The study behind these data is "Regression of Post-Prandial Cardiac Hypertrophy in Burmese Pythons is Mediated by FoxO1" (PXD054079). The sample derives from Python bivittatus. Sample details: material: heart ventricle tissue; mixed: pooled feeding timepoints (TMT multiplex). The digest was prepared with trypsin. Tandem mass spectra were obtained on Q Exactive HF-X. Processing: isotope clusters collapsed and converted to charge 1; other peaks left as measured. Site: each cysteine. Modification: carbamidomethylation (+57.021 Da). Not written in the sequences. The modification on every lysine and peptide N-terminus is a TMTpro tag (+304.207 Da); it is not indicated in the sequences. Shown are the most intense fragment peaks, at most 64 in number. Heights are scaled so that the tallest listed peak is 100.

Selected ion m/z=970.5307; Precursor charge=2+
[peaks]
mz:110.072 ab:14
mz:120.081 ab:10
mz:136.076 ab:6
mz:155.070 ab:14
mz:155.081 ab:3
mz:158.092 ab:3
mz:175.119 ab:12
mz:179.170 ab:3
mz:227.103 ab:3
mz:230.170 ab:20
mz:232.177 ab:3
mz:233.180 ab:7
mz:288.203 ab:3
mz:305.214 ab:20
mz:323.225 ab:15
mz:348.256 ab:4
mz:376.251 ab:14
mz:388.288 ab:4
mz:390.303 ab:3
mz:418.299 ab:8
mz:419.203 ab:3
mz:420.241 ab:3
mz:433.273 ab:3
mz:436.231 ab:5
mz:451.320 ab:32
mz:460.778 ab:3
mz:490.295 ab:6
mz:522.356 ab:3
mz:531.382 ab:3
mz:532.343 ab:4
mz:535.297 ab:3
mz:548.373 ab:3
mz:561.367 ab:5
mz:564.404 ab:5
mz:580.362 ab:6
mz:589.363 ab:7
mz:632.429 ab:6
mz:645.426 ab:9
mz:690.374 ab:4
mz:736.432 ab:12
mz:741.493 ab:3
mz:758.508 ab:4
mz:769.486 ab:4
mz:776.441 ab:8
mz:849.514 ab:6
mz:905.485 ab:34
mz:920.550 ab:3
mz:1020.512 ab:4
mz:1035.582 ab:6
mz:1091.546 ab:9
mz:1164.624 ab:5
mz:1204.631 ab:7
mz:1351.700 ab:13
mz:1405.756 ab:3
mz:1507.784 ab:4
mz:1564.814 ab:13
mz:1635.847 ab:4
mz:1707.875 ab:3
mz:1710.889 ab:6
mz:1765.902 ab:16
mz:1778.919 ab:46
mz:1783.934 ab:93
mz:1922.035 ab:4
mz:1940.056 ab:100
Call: AGGVFIADEIQVGFGR - 99%
Modified residues: only the fixed ones | Calculated mass: 1939.0488 Da | Intensity explained: 47% | Source protein: 5-phosphohydroxy-L-lysine phospho-lyase (LOC103068075, A0A9F3QSN5) | Protein's organism: Python bivittatus | Order not fixed by the main ion series: I10-Q11, G13-G15
Peak assignments: immonium F 120.081, y(1)-NH3 158.092, y(1) 175.119, whole tag 305.214, a(1) 348.256, b(1) 376.251, y(4)-NH3 419.203, b(2) 433.273, y(4) 436.231, b(3) 490.295, y(5) 535.297, a(4) 561.367, b(4) 589.363, b(5) 736.432, y(7) 776.441, b(6) 849.514, y(8) 905.485, b(7) 920.550, y(9) 1020.512, b(8) 1035.582, y(10) 1091.546, b(9) 1164.624, y(11) 1204.631, y(12) 1351.700, b(11) 1405.756, y(14) 1507.784, y(15) 1564.814, parent 1940.056